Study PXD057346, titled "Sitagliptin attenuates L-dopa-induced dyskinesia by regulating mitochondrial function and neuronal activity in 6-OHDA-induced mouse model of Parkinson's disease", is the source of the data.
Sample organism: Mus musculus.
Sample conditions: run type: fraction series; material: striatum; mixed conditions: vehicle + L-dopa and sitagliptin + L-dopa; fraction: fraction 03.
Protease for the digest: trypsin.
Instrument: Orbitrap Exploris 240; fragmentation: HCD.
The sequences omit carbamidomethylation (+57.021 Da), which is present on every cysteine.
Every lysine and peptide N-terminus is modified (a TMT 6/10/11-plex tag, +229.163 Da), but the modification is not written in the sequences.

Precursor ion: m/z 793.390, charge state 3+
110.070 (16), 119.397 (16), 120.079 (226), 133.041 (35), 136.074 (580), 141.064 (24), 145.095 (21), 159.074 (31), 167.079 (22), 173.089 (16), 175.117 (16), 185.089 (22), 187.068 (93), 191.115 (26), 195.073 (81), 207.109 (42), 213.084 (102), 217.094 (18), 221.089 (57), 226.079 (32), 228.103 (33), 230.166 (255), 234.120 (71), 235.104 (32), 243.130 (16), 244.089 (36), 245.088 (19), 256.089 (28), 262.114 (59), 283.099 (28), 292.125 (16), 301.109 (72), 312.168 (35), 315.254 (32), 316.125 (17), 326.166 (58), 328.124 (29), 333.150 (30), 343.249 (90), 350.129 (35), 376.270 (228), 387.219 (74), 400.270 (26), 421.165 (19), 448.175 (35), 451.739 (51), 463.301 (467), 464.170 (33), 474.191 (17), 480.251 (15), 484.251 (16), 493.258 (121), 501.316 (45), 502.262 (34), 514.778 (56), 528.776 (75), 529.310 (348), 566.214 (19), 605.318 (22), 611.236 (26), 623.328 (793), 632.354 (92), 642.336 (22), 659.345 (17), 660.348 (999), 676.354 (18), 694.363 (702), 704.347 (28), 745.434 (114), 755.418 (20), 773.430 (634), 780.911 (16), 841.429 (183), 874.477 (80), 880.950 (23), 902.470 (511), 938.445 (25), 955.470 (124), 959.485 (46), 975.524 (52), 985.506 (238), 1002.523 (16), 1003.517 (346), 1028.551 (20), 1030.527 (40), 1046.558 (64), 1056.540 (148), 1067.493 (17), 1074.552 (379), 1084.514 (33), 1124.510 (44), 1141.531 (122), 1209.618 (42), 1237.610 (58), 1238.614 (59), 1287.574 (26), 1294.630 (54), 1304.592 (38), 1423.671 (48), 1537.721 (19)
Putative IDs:
#1 LGEMIETAYGENFACSK (prob. 99%)
Elemental formula: C98[13C]8H166N22[15N]2O33S2
Backbone bonds with an ion: 16 of 16
Measured neutral mass: 2377.148 Da
Order not fixed by the main ion series: none
Identified fragments: 120.079: immonium F, 133.041: immonium C(cam), 136.074: immonium Y, 145.095: internal TA-CO, 159.074: internal GE-CO, 173.089: internal TA, 187.068: internal GE, 207.109: internal AY-CO, 221.089: internal YG, 226.079: internal EN-H2O, 230.166: intact tag, 234.120: internal NF-CO, 235.104: internal AY, 243.130: internal IE, 244.089: internal EN, 262.114: internal NF, 283.099: internal GEN-H2O, 292.125: internal AYG, 301.109: internal GEN, 312.168: y3++, 315.254: a1+, 333.150: internal NFA, 343.249: b1+, 350.129: internal YGE, 376.270: y1+, 400.270: b2+, 421.165: internal AYGE, 448.175: internal GENF, 463.301: y2+, 464.170: internal YGEN, 501.316: a3+, 529.310: b3+, 605.318: y3-H2O+, 623.328: y3+, 632.354: a4+, 642.336: b4-H2O+, 660.348: b4+, 676.354: y4-H2O+, 694.363: y4+, 745.434: a5+, 755.418: b5-H2O+, 773.430: b5+, 841.429: y5+, 874.477: a6+, 902.470: b6+, 938.445: y6-NH3+, 955.470: y6+, 975.524: a7+, 985.506: b7-H2O+, 1003.517: b7+, 1046.558: a8+, 1056.540: b8-H2O+, 1067.493: y7-NH3+, 1074.552: b8+, 1084.514: y7+, 1124.510: y8-NH3+, 1141.531: y8+, 1209.618: a9+, 1237.610: b9+, 1238.614: b9+ M+1, 1287.574: y9-NH3+, 1294.630: b10+, 1304.592: y9+, 1423.671: b11+, 1537.721: b12+